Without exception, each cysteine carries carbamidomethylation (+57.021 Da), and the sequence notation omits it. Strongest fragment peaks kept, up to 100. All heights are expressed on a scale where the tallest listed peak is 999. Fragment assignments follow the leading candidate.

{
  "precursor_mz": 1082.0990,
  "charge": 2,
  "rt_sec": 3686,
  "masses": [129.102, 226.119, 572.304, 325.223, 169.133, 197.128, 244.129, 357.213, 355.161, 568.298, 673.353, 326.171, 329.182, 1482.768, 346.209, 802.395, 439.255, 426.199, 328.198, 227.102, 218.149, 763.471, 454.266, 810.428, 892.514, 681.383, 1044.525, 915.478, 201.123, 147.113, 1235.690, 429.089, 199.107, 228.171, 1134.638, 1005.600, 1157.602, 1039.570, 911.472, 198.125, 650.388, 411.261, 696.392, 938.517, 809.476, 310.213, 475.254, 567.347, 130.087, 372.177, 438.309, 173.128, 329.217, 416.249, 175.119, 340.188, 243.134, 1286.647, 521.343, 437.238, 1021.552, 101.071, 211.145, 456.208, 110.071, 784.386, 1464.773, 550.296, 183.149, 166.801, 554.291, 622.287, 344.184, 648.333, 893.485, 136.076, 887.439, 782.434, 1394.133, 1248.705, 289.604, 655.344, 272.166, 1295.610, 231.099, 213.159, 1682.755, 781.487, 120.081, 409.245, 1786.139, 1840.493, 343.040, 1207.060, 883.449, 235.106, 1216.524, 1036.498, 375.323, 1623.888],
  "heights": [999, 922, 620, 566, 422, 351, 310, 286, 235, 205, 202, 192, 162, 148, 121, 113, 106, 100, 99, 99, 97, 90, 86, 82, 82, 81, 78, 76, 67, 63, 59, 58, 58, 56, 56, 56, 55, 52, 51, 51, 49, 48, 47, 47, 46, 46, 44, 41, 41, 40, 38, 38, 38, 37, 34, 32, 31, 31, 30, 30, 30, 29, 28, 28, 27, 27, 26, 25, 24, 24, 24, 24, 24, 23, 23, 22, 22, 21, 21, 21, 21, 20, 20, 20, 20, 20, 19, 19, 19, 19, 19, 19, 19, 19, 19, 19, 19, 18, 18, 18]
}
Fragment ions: [(147.11, "y1"), (218.15, "y2"), (346.21, "y3"), (475.25, "y4"), (572.30, "y5"), (673.35, "y6"), (802.40, "y7"), (915.48, "y8"), (1044.53, "y9"), (1157.60, "y10"), (1286.65, "y11"), (1482.77, "y13"), (244.13, "b2"), (357.21, "b3"), (454.27, "b4"), (129.10, "y1-H2O"), (130.09, "y1-NH3"), (201.12, "y2-NH3"), (328.20, "y3-H2O"), (329.18, "y3-NH3"), (554.29, "y5-H2O"), (655.34, "y6-H2O"), (784.39, "y7-H2O"), (226.12, "b2-H2O"), (329.22, "a3"), (310.21, "int(LPV)"), (325.22, "int(PVK)"), (326.17, "int(PVE)"), (344.18, "int(IET)"), (355.16, "int(PEQ)"), (372.18, "int(EIE)"), (426.20, "int(PEQA)"), (438.31, "int(LPVK)"), (439.26, "int(PVEI)"), (456.21, "int(TPEQ)"), (521.34, "int(PVKPV)"), (568.30, "int(PVEIE)"), (650.39, "int(PVKPVE)"), (681.38, "int(PVEIEI)"), (101.07, "immonium Q")]
Top candidate: [Carbamyl]-SLLPVKPVEIEIETPEQAK
P(correct): 0.99
Formula: C97H163N23O32
Theoretical neutral mass: 2162.1835 Da
Share of listed intensity explained: 70%
Backbone bonds with an ion: 15 of 18
Source protein: DNA repair protein complementing XP-C cells (XPC, Q01831)
Residues: 156-174
Neutral mass: 2162.183 Da

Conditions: The sample material stems from Homo sapiens. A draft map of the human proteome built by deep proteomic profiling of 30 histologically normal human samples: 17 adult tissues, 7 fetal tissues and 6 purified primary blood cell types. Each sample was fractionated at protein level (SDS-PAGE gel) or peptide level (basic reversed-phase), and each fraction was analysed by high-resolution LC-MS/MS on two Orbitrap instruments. Experimental condition: clinical group: histologically normal; time: adult; material: CD4+ T cells; extract: basic reversed-phase peptide fractionation; method: basic reversed-phase fractionation, LTQ Orbitrap Velos; fraction: 22. Proteins were cut into peptides with trypsin. Peptide fragmentation: HCD.